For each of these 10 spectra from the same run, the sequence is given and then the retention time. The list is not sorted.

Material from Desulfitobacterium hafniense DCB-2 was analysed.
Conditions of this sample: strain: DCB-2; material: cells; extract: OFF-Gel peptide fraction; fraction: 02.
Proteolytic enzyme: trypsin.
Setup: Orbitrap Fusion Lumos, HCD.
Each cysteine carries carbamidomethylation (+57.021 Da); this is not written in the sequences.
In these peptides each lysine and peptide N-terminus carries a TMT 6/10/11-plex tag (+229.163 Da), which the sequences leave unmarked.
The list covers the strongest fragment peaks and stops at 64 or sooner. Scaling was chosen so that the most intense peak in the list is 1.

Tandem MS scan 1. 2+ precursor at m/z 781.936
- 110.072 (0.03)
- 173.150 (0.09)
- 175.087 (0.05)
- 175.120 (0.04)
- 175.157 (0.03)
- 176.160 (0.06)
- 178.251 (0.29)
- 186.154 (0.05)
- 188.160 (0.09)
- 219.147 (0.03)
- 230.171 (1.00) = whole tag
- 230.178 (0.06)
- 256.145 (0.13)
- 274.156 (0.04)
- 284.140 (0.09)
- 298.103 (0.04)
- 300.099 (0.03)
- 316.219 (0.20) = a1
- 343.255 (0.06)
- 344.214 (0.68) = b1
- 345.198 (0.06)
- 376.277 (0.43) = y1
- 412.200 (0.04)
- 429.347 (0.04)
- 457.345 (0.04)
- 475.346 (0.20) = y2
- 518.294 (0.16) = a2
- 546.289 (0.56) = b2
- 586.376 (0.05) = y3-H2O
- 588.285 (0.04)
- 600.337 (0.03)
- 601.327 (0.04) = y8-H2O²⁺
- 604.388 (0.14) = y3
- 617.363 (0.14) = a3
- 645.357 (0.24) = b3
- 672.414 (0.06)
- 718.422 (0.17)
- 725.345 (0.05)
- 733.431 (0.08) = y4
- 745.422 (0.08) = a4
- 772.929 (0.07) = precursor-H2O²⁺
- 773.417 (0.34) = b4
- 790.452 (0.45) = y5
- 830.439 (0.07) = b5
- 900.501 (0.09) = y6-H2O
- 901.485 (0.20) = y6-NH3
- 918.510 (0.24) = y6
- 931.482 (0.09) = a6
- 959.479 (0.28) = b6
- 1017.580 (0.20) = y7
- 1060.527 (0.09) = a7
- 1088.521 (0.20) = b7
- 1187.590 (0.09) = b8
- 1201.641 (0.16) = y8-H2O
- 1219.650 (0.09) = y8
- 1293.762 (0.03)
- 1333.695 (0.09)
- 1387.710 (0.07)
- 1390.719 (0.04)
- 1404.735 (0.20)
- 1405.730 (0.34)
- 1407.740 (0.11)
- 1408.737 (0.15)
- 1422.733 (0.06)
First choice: NW[Oxidation]VQGEEVK
Posterior probability: 90%
Lower-ranked matches: none close
Retention time: 73.9 min

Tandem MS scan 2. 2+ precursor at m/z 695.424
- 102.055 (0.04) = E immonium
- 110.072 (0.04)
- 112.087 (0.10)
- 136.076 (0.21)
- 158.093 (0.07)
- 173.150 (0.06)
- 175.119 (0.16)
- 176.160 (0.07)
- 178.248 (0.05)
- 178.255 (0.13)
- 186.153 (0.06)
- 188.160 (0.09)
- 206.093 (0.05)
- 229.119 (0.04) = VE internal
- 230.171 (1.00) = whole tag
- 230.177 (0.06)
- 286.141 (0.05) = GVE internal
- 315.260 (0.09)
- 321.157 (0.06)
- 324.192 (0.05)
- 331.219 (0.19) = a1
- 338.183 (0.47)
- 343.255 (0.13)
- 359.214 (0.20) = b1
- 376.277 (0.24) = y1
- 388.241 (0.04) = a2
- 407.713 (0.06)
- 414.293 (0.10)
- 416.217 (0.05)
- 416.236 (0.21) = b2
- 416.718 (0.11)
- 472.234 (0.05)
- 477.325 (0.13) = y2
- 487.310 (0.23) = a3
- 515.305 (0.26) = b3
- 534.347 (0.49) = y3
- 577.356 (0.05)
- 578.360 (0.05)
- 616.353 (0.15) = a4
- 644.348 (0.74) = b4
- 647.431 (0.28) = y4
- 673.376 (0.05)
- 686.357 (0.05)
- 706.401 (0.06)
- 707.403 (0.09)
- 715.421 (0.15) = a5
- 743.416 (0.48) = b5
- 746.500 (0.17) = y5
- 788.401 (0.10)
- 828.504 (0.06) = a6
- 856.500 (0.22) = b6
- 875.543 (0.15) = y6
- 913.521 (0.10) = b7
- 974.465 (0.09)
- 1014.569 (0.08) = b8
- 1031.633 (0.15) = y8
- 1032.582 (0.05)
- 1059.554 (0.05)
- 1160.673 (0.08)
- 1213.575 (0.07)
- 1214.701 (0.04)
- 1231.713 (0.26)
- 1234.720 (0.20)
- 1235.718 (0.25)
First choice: Q[Deamidated]GVEVIGTK
Posterior probability: 99%
Lower-ranked matches: none close
Retention time: 75.3 min

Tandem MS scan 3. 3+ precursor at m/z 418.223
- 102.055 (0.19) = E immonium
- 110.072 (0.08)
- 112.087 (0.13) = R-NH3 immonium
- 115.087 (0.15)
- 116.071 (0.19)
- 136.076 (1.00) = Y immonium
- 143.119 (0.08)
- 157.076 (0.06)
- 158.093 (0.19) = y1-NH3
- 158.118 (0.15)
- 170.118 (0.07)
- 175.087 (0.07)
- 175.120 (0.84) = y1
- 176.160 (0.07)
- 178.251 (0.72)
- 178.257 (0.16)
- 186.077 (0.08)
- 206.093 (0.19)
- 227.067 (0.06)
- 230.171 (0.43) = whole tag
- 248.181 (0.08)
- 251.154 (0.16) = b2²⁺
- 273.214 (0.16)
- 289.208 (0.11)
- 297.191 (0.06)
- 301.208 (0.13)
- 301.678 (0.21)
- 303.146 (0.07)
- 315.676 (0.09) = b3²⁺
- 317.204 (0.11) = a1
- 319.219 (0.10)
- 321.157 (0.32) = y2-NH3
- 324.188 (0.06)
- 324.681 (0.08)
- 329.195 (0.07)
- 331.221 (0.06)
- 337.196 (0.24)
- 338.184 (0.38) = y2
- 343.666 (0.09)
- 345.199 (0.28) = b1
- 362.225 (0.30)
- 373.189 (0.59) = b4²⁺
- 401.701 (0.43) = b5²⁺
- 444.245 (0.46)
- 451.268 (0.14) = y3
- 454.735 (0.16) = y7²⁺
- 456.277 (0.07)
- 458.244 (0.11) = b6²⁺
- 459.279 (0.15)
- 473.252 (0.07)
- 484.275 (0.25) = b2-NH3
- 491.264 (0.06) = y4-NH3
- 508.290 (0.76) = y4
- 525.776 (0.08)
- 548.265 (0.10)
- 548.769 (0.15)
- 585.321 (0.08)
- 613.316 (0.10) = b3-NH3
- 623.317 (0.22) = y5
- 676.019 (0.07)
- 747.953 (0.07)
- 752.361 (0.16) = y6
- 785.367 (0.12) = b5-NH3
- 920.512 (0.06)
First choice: DREDGLYR
Posterior probability: 99%
Lower-ranked matches: none close
Retention time: 48.4 min

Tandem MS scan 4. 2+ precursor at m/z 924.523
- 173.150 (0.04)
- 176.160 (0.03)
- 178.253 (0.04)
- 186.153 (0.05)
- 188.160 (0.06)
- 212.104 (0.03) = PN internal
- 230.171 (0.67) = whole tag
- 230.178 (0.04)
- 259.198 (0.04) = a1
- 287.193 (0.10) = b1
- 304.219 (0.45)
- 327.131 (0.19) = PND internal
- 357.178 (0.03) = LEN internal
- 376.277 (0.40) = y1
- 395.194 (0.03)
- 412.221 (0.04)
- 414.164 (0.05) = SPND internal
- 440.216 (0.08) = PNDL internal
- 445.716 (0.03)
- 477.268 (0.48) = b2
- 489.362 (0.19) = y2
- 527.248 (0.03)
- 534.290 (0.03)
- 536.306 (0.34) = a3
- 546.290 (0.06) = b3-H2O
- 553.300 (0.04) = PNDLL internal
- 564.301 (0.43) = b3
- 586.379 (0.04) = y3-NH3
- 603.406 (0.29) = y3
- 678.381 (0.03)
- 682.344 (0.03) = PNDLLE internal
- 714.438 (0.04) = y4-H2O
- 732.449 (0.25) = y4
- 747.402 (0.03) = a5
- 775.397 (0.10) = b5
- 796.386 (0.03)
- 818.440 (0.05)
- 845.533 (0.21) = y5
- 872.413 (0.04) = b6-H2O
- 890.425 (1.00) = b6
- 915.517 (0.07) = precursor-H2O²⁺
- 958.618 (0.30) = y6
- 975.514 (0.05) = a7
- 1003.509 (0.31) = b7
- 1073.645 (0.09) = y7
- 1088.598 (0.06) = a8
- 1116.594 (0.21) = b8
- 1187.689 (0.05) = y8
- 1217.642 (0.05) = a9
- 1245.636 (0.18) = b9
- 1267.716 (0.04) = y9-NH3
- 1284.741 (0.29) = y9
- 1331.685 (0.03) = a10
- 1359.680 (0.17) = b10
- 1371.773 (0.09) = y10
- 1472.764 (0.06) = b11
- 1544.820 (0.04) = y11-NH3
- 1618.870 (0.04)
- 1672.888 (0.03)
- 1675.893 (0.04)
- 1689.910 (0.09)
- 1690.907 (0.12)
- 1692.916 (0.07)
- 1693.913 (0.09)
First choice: GW[Trp->Kynurenin]SPNDLLENLK
Posterior probability: 90%
Lower-ranked matches: none close
Retention time: 110.4 min

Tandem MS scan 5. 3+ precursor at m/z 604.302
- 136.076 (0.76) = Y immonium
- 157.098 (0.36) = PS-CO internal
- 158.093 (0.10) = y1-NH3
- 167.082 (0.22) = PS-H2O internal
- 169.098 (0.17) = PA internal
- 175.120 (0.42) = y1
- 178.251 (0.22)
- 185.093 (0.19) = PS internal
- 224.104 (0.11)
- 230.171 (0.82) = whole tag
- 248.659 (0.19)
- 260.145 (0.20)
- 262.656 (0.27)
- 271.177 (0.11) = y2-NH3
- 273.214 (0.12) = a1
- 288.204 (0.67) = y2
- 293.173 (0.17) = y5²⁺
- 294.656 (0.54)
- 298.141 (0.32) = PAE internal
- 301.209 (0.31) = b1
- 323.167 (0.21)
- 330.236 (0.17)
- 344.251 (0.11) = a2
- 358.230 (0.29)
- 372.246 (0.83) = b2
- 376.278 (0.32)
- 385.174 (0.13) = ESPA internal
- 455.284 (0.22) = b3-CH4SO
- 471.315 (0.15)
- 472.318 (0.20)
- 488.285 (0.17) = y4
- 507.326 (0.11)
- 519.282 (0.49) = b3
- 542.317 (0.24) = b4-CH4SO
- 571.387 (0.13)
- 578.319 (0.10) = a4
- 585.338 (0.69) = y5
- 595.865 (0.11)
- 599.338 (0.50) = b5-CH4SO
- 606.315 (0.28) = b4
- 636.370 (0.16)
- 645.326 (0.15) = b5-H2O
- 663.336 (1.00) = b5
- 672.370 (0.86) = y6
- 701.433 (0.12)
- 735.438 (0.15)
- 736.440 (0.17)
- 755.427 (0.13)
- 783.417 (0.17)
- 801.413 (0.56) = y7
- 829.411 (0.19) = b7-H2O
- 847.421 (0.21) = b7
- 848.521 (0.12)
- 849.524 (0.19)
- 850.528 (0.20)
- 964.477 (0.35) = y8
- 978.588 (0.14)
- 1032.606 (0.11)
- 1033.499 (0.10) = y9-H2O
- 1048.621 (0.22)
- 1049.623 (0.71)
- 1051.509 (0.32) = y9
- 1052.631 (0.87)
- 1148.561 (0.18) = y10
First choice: AAM[Oxidation]SGPSYESPAEIR
Posterior probability: 99%
Lower-ranked matches: none close
Retention time: 65.9 min

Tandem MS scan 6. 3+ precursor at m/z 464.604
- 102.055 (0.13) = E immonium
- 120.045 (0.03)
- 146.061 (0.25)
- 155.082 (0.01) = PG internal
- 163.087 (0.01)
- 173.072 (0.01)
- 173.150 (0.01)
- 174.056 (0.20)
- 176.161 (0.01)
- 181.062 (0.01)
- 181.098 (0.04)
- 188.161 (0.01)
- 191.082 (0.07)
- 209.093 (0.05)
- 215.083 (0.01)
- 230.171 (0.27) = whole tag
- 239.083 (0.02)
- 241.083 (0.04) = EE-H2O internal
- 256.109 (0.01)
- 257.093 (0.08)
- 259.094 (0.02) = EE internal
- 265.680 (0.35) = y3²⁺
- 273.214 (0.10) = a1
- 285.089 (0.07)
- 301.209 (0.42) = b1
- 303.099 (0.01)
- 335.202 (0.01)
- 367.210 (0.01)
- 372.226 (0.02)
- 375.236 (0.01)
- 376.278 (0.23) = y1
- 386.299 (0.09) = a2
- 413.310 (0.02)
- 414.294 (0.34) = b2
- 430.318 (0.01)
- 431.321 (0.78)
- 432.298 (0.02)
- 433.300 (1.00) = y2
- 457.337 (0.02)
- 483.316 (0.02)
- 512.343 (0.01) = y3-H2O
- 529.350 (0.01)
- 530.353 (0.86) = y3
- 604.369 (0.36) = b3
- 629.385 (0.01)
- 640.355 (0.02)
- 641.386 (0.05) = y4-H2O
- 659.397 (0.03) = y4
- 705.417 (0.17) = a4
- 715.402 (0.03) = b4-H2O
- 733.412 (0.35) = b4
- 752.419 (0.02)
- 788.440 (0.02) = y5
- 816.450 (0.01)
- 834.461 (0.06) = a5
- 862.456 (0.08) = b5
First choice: ALW[Trp->Kynurenin]EEPGK
Posterior probability: 90%
Lower-ranked matches: none close
Retention time: 80.7 min

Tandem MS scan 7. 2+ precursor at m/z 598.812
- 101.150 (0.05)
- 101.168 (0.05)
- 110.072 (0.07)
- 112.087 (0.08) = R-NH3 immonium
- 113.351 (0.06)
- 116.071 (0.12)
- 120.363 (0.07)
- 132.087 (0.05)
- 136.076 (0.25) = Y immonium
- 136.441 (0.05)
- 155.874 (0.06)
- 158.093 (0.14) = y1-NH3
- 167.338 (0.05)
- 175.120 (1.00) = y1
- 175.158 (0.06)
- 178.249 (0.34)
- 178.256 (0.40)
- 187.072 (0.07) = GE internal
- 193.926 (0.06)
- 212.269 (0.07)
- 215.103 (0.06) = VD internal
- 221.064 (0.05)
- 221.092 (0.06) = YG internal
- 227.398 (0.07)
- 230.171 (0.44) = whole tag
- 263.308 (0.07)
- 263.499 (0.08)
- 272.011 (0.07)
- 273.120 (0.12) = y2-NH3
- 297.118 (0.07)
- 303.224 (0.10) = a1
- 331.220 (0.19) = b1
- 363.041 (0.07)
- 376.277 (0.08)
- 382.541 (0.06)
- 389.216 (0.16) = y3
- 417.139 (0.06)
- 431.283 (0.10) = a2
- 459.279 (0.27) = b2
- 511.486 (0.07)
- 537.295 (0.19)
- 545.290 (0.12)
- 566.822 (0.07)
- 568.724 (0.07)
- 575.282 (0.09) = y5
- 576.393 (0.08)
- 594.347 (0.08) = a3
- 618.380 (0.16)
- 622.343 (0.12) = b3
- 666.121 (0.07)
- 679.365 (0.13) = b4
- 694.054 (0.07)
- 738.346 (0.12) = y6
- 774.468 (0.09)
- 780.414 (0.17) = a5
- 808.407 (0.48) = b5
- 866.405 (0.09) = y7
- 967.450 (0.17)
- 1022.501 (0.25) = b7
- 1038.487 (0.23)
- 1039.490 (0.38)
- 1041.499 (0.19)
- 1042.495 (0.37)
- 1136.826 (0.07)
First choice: TQYGEVDR
Posterior probability: 99%
Lower-ranked matches: none close
Retention time: 51.1 min

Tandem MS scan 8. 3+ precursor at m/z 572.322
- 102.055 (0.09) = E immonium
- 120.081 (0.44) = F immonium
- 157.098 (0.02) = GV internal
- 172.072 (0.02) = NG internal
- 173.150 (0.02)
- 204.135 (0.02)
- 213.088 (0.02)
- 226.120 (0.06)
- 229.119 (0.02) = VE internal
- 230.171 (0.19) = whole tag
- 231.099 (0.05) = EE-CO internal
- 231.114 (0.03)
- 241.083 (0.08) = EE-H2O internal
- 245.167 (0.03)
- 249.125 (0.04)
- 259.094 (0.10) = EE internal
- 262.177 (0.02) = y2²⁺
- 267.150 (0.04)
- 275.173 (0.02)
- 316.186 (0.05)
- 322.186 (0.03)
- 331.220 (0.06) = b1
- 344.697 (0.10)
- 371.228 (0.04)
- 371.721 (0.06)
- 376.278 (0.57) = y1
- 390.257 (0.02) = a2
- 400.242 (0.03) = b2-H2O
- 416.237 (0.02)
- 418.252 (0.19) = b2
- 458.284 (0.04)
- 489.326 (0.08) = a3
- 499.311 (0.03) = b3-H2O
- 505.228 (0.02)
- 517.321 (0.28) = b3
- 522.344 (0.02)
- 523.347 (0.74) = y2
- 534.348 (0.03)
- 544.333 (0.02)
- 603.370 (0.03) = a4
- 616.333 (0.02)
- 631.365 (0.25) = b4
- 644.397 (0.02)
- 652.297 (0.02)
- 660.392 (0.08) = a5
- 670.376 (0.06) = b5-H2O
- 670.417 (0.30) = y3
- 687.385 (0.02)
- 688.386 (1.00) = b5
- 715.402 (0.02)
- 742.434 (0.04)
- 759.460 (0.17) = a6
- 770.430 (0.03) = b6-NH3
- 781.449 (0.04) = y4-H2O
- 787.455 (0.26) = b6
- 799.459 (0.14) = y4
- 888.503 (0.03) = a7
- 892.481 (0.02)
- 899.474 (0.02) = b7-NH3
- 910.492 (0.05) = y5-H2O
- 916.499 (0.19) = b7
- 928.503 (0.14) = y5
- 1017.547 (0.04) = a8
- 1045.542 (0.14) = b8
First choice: TSVNGVEEFFK
Posterior probability: 99%
Lower-ranked matches: none close
Retention time: 98.2 min

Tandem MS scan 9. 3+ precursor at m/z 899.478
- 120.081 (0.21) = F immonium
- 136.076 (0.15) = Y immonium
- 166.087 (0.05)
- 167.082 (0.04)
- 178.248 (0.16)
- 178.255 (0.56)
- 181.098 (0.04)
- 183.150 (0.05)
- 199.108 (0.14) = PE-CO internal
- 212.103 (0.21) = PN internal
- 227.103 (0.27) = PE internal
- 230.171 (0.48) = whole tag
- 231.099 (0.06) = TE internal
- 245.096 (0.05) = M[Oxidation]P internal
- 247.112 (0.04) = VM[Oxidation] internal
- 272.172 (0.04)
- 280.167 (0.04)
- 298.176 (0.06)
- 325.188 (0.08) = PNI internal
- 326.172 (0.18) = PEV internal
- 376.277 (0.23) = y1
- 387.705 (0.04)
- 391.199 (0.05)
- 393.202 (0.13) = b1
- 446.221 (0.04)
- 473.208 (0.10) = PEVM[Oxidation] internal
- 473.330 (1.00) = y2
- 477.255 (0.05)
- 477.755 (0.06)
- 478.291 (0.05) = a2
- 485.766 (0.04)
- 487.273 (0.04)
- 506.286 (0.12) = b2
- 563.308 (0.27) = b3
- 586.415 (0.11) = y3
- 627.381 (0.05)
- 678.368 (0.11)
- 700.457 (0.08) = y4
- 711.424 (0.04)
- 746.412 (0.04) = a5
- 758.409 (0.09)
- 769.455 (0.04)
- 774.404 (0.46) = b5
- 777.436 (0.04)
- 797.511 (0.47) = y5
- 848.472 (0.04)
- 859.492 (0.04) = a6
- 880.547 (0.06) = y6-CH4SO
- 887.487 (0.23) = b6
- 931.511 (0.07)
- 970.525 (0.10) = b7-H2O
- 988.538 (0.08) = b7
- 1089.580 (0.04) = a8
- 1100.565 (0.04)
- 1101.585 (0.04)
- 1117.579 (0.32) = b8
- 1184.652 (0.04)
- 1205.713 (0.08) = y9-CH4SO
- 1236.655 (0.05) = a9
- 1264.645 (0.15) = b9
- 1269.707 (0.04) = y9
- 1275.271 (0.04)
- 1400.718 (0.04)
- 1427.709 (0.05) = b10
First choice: M[Dioxidation]LGPNITEFYPEVM[Oxidation]PNLPK
Posterior probability: 85%
Lower-ranked matches: M[Dioxidation]LGPNITEFYP[Oxidation]EVMPNLPK [5%]
The fragments leave the site open.
Retention time: 112.8 min

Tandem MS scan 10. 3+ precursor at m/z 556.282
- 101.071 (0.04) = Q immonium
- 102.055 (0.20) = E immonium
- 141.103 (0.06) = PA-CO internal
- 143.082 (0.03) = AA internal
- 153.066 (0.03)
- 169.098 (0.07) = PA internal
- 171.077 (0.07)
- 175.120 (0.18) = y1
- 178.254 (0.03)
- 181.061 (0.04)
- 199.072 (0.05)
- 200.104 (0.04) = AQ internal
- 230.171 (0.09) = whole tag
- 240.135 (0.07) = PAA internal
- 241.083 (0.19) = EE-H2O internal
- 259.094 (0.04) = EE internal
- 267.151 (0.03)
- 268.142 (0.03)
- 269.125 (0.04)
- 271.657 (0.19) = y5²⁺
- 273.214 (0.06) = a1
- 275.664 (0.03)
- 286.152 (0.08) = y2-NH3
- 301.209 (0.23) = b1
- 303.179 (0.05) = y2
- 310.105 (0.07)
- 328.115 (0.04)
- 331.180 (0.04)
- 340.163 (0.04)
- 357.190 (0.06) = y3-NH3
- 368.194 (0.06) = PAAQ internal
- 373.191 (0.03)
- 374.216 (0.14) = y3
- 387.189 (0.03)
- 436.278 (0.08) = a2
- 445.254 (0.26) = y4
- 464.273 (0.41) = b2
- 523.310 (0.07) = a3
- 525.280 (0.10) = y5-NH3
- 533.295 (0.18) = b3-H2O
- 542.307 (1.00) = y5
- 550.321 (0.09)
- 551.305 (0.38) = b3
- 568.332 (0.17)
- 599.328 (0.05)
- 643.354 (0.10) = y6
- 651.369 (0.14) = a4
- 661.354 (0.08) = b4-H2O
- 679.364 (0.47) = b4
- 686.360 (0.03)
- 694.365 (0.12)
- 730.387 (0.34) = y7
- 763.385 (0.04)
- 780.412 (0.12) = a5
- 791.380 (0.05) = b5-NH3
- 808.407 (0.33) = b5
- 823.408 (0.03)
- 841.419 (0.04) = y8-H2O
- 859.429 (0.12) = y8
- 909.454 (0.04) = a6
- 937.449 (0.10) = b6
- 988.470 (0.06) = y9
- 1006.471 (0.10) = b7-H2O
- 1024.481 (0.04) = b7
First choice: AYSQEESTPAAQR
Posterior probability: 99%
Lower-ranked matches: none close
Retention time: 50.8 min